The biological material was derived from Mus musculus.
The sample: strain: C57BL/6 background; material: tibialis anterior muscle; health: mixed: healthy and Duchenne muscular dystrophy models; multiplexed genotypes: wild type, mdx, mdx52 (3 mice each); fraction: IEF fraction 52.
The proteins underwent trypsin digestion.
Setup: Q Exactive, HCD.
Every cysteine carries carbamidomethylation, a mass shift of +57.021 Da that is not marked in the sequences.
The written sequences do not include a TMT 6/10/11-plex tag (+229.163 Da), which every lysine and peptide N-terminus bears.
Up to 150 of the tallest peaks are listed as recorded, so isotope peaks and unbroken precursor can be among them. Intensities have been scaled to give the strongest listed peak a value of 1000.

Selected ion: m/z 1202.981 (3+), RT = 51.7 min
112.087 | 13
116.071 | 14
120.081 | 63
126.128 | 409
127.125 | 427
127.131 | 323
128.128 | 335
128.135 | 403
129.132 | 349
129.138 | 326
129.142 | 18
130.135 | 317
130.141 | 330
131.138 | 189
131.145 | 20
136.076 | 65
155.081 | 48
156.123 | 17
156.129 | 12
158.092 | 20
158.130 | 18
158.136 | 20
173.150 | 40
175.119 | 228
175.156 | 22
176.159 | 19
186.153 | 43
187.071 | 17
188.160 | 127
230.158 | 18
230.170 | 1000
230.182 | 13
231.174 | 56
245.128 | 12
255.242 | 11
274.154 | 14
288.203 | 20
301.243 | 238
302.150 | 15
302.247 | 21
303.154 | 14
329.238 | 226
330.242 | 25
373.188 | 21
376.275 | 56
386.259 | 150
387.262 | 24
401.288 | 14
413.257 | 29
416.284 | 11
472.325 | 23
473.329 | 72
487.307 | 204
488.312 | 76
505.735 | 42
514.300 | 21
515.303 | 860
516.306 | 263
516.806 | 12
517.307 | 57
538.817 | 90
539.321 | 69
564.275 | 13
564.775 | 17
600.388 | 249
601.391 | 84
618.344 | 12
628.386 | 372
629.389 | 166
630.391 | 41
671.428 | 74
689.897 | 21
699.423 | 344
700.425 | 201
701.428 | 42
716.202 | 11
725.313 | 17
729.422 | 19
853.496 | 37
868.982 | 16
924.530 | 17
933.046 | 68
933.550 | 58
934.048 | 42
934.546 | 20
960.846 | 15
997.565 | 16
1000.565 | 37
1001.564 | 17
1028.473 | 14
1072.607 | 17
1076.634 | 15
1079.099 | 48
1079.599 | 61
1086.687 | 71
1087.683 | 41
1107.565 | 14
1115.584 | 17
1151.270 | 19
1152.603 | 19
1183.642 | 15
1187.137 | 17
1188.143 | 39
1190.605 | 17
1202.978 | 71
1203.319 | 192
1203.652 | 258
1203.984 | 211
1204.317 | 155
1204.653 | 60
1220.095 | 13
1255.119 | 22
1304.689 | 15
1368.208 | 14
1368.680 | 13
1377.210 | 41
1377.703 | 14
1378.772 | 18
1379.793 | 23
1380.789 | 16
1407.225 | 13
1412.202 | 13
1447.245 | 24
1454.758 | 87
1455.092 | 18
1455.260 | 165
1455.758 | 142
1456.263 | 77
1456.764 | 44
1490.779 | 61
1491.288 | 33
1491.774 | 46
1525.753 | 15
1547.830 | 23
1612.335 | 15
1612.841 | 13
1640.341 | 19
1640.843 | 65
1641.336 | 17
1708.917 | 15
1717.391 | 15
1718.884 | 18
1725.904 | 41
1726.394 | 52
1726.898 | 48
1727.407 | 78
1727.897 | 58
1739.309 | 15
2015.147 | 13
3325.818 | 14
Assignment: VGEIAPGFAYSEYEKEYEKEQALIR
Confidence in the match: 0.99
Alternative assignments: none
Mods: only the fixed ones; Elemental formula: C157[13C]12H259N34[15N]3O49; Share of listed intensity explained: 82%; Cleavages seen: 19 of 24; Organism: Mus musculus; Order taken from the database: P6-G7, A9-Y10, S11-E12, K15-E16, Y17-E18
Peak labels:
m/z 175.119: y1+
m/z 288.203: y2+
m/z 401.288: y3+
m/z 472.325: y4+
m/z 600.388: y5+
m/z 729.422: y6+
m/z 1086.687: y7+
m/z 689.897: y9++
m/z 933.046: y11++
m/z 997.565: y12++
m/z 1079.099: y13++
m/z 1187.137: y15++
m/z 1454.758: y20++
m/z 329.238: b1+
m/z 386.259: b2+
m/z 515.303: b3+
m/z 628.386: b4+
m/z 699.423: b5+
m/z 853.496: b7+
m/z 1000.565: b8+
m/z 158.092: y1-NH3+
m/z 924.530: y11-NH3++
m/z 301.243: a1+
m/z 487.307: a3+
m/z 671.428: a5+
m/z 1202.978: precursor+++
m/z 155.081: PG internal
m/z 187.071: GE internal
m/z 302.150: PGF internal
m/z 373.188: APGF internal
m/z 112.087: immonium R-NH3
m/z 120.081: immonium F
m/z 136.076: immonium Y
m/z 230.170: cleaved tag
m/z 126.128: reporter ion
m/z 127.125: reporter ion
m/z 127.131: reporter ion
m/z 128.128: reporter ion
m/z 128.135: reporter ion
m/z 129.132: reporter ion
m/z 129.138: reporter ion
m/z 129.142: reporter ion
m/z 130.135: reporter ion
m/z 130.141: reporter ion
m/z 131.138: reporter ion
m/z 131.145: reporter ion
m/z 231.174: cleaved tag M+1
m/z 302.247: a1+ M+1
m/z 330.242: b1+ M+1
m/z 387.262: b2+ M+1
m/z 488.312: a3+ M+1
m/z 516.306: b3+ M+1
m/z 517.307: b3+ M+2
m/z 601.391: y5+ M+1
m/z 629.389: b4+ M+1
m/z 630.391: b4+ M+2
m/z 700.425: b5+ M+1
m/z 701.428: b5+ M+2
m/z 933.550: y11++ M+1
m/z 934.048: y11++ M+2
m/z 934.546: y11++ M+3
m/z 1001.564: b8+ M+1
m/z 1079.599: y13++ M+1
m/z 1087.683: y7+ M+1
m/z 1203.319: precursor+++ M+1
m/z 1203.652: precursor+++ M+2
m/z 1203.984: precursor+++ M+3
m/z 1455.260: y20++ M+1
m/z 1455.758: y20++ M+2
m/z 1456.263: y20++ M+3